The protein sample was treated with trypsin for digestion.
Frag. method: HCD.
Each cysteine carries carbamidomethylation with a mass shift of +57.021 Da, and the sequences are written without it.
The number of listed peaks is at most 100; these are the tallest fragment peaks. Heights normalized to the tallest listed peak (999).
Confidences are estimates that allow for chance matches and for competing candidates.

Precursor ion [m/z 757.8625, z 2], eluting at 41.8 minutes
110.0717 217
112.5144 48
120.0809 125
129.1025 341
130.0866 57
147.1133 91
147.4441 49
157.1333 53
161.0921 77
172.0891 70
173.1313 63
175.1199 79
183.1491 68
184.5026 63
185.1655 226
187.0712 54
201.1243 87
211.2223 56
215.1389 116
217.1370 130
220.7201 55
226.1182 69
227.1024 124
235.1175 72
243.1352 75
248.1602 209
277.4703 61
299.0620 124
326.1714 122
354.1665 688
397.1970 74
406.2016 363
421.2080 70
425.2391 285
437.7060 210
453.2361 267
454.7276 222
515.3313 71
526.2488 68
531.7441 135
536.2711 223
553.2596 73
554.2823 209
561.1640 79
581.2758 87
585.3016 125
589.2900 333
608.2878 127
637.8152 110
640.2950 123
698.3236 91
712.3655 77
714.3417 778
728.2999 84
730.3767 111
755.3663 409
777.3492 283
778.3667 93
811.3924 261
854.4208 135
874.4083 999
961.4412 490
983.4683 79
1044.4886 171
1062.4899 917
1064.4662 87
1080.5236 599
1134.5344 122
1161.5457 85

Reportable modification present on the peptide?
Yes, it has cyclisation to pyroglutamate on the N-terminus.

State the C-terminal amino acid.
K (lysine).

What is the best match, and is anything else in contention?
[Gln->pyro-Glu]-QELVTSPHNYTDK (prob. 99%)

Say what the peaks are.
110.07 = imm. H, 129.10 = y1-H2O+, 130.09 = y1-NH3+, 147.11 = y1+, 201.12 = int VT, 215.14 = int EL-CO, 235.12 = int PH, 243.14 = int EL, 326.17 = a3+, 354.17 = b3+, 425.24 = a4+, 437.71 = y7++, 453.24 = b4+, 526.25 = y4+, 531.74 = y9++, 536.27 = b5-H2O+, 554.28 = b5+, 581.28 = y10++, 637.82 = y11++, 640.30 = y5+, 728.30 = int PHNYTD, 777.35 = y6+, 874.41 = y7+, 961.44 = y8+, 1044.49 = y9-H2O+, 1062.49 = y9+, 1134.53 = b10-H2O+, 1161.55 = y10+